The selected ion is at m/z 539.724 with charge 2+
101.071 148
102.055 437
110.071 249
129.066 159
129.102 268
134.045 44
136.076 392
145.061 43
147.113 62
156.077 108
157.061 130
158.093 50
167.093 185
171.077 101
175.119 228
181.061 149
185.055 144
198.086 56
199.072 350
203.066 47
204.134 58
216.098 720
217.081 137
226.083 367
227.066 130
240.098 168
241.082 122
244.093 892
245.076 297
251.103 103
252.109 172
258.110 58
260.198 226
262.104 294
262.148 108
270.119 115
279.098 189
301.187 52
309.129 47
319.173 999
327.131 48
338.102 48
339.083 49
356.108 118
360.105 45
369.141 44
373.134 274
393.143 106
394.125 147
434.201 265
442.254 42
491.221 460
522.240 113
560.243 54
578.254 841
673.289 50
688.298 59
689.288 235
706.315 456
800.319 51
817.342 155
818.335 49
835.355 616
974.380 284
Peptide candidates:
  NEEQSGDGSR	99%
Modifications: none; Formula: C39H63N15O21; Theoretical neutral mass: 1077.4323 Da; Intensity explained: 60%; Protein: Filaggrin (FLG, P20930); Order not shown by the fragments: N1-E2
Peak identities:
175.119 → y1
262.148 → y2
319.173 → y3
434.201 → y4
491.221 → y5
578.254 → y6
706.315 → y7
835.355 → y8
244.093 → b2
373.134 → b3
158.093 → y1-17
560.243 → y6-18
688.298 → y7-18
689.288 → y7-17
817.342 → y8-18
818.335 → y8-17
226.083 → b2-18
227.066 → b2-17
356.108 → b3-17
216.098 → a2
145.061 → internal SG
240.098 → internal EQ-18
258.110 → internal EQ
101.071 → immonium Q
102.055 → immonium E

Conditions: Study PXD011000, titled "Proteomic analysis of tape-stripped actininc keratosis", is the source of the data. The sample was obtained from Homo sapiens. Conditions of this sample: material: skin stratum corneum (tape strip); clinical group: actinic keratosis lesion. Cleaved with trypsin. Instrument: Q Exactive (fragmentation by HCD).